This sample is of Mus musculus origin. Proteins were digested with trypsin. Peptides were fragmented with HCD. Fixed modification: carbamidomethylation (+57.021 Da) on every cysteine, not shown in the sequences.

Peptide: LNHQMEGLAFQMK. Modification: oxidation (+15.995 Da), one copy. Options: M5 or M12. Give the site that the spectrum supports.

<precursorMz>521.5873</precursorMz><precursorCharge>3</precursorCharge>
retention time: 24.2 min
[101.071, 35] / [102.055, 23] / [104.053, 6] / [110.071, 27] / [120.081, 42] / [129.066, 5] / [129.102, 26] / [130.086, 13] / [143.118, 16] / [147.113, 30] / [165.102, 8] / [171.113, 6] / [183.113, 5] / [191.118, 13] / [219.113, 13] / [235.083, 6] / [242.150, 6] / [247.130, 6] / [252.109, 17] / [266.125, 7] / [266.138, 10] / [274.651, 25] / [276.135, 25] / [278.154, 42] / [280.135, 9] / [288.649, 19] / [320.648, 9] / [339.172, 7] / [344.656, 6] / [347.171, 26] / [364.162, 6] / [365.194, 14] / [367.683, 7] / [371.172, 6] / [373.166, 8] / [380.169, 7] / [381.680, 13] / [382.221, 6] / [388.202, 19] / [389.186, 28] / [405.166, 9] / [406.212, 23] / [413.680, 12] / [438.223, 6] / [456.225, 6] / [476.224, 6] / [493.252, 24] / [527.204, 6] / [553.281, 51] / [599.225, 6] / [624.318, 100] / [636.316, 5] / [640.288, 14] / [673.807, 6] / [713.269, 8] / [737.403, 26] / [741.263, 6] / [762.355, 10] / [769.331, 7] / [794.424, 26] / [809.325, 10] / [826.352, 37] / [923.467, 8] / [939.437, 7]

The modification resides on M5; written in full, LNHQM[Oxidation]EGLAFQMK. Evidence: y2 at 278.154, y4 at 553.281 and y5 at 624.318. Fits M5. Does not fit M12.

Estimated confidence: confident, 99%
Peak identities:
m/z 101.071: imm(Q)
m/z 102.055: imm(E)
m/z 104.053: imm(M)
m/z 110.071: imm(H)
m/z 120.081: imm(F)
m/z 129.102: y1-H2O
m/z 130.086: y1-NH3
m/z 143.118: internal GL-CO
m/z 147.113: y1
m/z 171.113: internal GL
m/z 191.118: internal AF-CO
m/z 219.113: internal AF
m/z 242.150: internal GLA
m/z 247.130: b4++
m/z 252.109: internal NH
m/z 266.125: internal HQ
m/z 276.135: internal FQ
m/z 278.154: y2
m/z 320.648: b5++
m/z 347.171: internal AFQ
m/z 365.194: b3
m/z 380.169: internal NHQ
m/z 388.202: y3-H2O
m/z 389.186: y3-NH3
m/z 405.166: b7-NH3++
m/z 406.212: y3
m/z 413.680: b7++
m/z 476.224: b4-NH3
m/z 493.252: b4
m/z 527.204: internal NHQM[Oxidation]
m/z 553.281: y4
m/z 624.318: y5
m/z 640.288: b5
m/z 737.403: y6
m/z 762.355: b7-CH4SO
m/z 769.331: b6
m/z 794.424: y7
m/z 809.325: b7-NH3
m/z 826.352: b7
m/z 923.467: y8
m/z 939.437: b8